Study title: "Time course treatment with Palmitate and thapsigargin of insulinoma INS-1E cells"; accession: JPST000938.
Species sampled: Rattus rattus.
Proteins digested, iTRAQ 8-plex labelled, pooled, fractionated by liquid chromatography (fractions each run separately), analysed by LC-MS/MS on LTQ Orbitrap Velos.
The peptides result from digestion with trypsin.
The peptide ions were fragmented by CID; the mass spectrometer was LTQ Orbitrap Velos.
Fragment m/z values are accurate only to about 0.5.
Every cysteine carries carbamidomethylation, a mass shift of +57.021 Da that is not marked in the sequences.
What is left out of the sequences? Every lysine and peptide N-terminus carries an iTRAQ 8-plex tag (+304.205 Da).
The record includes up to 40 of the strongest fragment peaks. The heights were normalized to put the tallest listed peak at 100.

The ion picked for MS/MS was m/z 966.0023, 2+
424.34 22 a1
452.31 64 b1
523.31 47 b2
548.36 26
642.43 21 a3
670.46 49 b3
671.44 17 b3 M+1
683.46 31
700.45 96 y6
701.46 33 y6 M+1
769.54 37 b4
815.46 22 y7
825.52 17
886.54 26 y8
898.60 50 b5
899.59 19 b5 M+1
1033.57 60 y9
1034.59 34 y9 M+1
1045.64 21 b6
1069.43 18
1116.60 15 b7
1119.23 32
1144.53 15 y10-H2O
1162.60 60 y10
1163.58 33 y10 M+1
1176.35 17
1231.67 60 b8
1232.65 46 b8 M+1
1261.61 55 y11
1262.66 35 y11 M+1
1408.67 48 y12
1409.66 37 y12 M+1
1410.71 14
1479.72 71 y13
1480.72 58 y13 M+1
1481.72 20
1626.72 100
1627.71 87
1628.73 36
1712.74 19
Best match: FAFVEFADQNSVPR
Match probability: 0.99
PTMs: only the fixed ones
Elemental formula: C82[13C]7H131N22[15N]O25
Theoretical neutral mass: 1929.9892 Da
Neutral mass: 1929.990 Da